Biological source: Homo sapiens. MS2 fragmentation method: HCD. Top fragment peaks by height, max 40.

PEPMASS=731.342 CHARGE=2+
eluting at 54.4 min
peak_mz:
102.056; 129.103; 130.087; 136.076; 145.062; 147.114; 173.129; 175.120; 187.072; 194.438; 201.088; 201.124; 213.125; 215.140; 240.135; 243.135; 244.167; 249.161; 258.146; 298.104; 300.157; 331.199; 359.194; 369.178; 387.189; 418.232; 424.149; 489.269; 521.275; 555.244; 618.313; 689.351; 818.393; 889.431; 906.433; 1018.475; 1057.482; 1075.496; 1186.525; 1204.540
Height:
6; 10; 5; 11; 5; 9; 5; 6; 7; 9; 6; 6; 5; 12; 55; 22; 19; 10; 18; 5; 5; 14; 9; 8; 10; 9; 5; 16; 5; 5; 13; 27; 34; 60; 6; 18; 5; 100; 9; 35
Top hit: GSLEGEAEAEASSPK
Probability: 99%
PTMs: none; Formula: C59H96N16O27; Theoretical neutral mass: 1460.6631 Da; Bonds covered: 13 of 14; Protein's organism: Homo sapiens; Observed mass: 1460.669 Da
Assigned peaks: {"102.06": "immonium E", "129.10": "y1-18", "130.09": "y1-17", "145.06": "b2", "147.11": "y1", "173.13": "int. SL-28", "187.07": "int. EG", "201.09": "int. EA", "201.12": "int. SL", "215.14": "int. LE-28", "240.14": "b3-18", "243.14": "int. LE", "244.17": "y2", "258.15": "b3", "300.16": "int. LEG", "331.20": "y3", "359.19": "a4", "369.18": "b4-18", "387.19": "b4", "418.23": "y4", "489.27": "y5", "555.24": "b6-18", "618.31": "y6", "689.35": "y7", "818.39": "y8", "889.43": "y9", "1018.48": "y10", "1057.48": "y11-18", "1075.50": "y11", "1186.53": "y12-18", "1204.54": "y12"}